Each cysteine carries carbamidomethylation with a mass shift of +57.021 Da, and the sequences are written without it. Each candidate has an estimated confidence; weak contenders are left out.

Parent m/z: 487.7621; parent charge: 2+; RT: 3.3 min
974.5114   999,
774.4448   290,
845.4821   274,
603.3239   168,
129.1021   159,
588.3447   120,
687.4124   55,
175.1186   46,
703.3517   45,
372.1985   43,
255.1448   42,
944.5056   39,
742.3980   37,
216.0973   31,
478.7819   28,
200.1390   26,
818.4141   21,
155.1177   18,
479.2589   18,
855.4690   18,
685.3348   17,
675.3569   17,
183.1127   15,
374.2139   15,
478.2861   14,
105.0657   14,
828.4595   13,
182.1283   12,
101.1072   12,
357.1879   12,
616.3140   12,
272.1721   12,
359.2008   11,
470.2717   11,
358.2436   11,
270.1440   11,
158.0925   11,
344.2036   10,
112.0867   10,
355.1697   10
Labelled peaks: {"175.12": "y1", "272.17": "y2", "359.20": "y3", "603.32": "y5", "216.10": "b2", "372.20": "b3", "616.31": "b5", "703.35": "b6", "158.09": "y1-NH3", "255.14": "y2-NH3", "742.40": "y6-NH3", "355.17": "b3-NH3", "685.33": "b6-H2O", "344.20": "a3", "675.36": "a6", "974.51": "precursor", "112.09": "imm. R-NH3"}
Possible sequences:
1) SQRPFSPR	confident, 99%
Modifications: none; Elemental formula: C42H67N15O12; Calculated mass: 973.5094 Da; Precursor error: +0.3 ppm; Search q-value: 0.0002; Measured neutral mass: 973.510 Da; Residues whose order the peaks leave open: S1-Q2, P4-F5

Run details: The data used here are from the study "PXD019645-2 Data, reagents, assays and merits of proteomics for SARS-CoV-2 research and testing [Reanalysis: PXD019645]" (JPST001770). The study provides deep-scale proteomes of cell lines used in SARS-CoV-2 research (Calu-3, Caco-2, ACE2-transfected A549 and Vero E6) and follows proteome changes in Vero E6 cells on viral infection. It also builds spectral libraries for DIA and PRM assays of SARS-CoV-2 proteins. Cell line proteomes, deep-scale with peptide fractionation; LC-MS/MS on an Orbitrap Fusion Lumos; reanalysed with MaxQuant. For digestion, trypsin was used. Analysis was carried out on Orbitrap Fusion Lumos.